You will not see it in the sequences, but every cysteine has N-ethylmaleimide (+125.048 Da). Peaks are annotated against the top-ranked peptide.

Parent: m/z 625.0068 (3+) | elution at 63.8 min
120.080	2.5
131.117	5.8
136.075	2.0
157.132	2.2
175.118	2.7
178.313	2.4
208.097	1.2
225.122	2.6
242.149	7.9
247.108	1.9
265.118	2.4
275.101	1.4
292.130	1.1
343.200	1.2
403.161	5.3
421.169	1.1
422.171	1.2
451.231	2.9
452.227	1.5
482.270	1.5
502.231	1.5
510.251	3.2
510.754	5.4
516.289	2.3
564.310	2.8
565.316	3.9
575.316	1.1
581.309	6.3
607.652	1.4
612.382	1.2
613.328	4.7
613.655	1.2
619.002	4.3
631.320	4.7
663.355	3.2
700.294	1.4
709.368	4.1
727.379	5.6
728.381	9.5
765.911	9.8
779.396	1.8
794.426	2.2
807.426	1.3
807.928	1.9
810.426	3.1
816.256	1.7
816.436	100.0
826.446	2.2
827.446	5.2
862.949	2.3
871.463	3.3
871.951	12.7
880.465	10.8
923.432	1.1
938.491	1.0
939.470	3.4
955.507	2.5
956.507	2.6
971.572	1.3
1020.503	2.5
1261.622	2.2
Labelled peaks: 175.118 = y1 +R | 516.289 = y4 +NVQ | 663.355 = y5 +F | 810.426 = y6 +F | 939.470 = y7 +E | 1261.622 = y10 +PPQ | 631.320 = y10 2+ | 709.368 = y11 2+ +R | 765.911 = y12 2+ +L | 816.436 = y13 2+ +T | 880.465 = y14 2+ +Q | 242.149 = b2 +LQ | 343.200 = b3 +T | 612.382 = b5 +LR | 807.426 = y13-H2O 2+ | 807.928 = y13-NH3 2+ | 871.463 = y14-H2O 2+ | 871.951 = y14-NH3 2+ | 225.122 = b2-NH3 | 727.379 = b12-H2O 2+ | 619.002 = prec-H2O 3+ | 502.231 = int PQEF | 120.080 = imm F
Best hit: LQTLRPPQEFFNVQR 0.99
PTMs: none
Calculated mass: 1872.0006 Da
Precursor error: -1.1 ppm
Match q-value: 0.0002
Observed mass: 1871.999 Da
Apparently also in the isolation window: EYQVYLFER [z=2] - 421.169 = b3 | 451.231 = y3 | 564.310 = y4 | 826.446 = y6

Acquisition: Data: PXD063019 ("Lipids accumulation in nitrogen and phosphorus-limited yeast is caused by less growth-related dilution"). The study's record names Yarrowia lipolytica and Rhodotorula toruloides. The sample: strain: IFO0880; material: cells; method: label-free data-dependent acquisition, Orbitrap Fusion Lumos. Digest: trypsin. Fragmented using HCD.